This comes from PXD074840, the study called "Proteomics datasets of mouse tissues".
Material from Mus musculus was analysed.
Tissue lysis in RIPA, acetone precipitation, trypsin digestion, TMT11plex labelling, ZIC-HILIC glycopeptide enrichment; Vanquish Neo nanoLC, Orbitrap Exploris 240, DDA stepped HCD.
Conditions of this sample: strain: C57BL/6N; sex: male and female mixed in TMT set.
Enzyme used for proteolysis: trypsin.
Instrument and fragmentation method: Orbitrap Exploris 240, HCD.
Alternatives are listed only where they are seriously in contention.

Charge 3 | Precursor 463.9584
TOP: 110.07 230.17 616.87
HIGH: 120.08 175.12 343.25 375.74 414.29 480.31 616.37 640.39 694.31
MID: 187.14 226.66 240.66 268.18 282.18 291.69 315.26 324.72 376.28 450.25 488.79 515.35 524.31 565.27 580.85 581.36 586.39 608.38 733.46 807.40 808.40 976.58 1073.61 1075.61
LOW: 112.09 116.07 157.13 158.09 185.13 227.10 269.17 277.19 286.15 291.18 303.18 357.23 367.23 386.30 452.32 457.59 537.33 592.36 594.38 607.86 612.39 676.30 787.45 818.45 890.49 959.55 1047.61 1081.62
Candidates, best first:
#1 (tmt)-LAPEFAK(tmt)R (confidence 99%)
PTMs: a TMT 6/10/11-plex tag on the N-terminus and a TMT 6/10/11-plex tag on K7; Error: -0.9 ppm; Intensity explained: 43%; Precursor neutral mass: 1388.853 Da
Marked peaks: 175.12 = y(1), 375.74 = y(4)(2+), 976.58 = y(6), 488.79 = y(6)(2+), 1047.61 = y(7), 524.31 = y(7)(2+), 343.25 = b(1), 414.29 = b(2), 640.39 = b(4), 787.45 = b(5), 608.38 = b(7)(2+), 158.09 = y(1)-NH3, 515.35 = y(2)-NH3, 586.39 = y(3)-NH3, 733.46 = y(4)-NH3, 367.23 = y(4)-NH3(2+), 959.55 = y(6)-NH3, 315.26 = a(1), 386.30 = a(2), 612.39 = a(4), 112.09 = immonium R-NH3, 120.08 = immonium F, 230.17 = intact tag
Further peaks fit a co-eluting peptide: (tmt)-IHTLEDFQR [z=3] - 303.18 = y(2), 450.25 = y(3), 480.31 = b(2), 565.27 = y(4), 581.36 = b(3), 694.31 = y(5), 807.40 = y(6)